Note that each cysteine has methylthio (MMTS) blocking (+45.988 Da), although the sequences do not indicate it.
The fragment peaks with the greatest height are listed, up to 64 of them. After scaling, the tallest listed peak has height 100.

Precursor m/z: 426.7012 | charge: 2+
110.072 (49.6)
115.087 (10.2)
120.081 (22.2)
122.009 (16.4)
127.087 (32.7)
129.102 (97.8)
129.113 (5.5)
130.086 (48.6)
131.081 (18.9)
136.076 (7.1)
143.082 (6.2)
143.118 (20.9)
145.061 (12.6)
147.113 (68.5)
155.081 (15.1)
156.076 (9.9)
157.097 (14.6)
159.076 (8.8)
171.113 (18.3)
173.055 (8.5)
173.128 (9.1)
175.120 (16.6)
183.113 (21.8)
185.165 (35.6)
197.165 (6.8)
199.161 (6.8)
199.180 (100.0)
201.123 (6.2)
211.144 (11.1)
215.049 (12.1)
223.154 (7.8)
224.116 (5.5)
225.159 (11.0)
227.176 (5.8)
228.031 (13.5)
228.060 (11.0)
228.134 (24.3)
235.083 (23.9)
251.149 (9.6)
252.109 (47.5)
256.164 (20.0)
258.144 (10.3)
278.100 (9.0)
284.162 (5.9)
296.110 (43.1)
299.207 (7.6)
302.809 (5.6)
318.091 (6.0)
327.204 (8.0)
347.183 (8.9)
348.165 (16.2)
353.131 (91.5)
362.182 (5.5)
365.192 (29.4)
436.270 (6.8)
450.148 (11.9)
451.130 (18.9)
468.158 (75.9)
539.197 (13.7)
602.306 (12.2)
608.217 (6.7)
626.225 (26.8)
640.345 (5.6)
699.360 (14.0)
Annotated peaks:
ion	m/z
y1	147.113
y2	296.110
y3	353.131
y4	468.158
y5	539.197
y6	626.225
b2	227.176
y1-H2O	129.102
y1-NH3	130.086
y2-H2O	278.100
y4-H2O	450.148
y4-NH3	451.130
y6-H2O	608.217
a2	199.180
Peptide: IISAN[Deamidated]GCK
Estimated confidence: 0.99
Modified residues: deamidation on N5; Theoretical neutral mass: 851.3881 Da; Precursor error: -0.3 ppm; Explained intensity: 46%; Backbone bonds with an ion: 6 of 7; From protein: Sodium/potassium-transporting ATPase subunit alpha-1 (ATP1A1, P05023); Position in protein: 205-212; Protein's organism: Homo sapiens; Residues whose order the peaks leave open: none

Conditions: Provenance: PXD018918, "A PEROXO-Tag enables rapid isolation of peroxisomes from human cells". Sample origin: Homo sapiens. Sample conditions: strain: HEK293T; material: whole-cell lysate; extract: none (whole-cell digest); pool: Control-PEROXO and HA-PEROXO cells combined, high pH fractionated. Enzyme used for proteolysis: trypsin. Acquired on Q Exactive HF-X.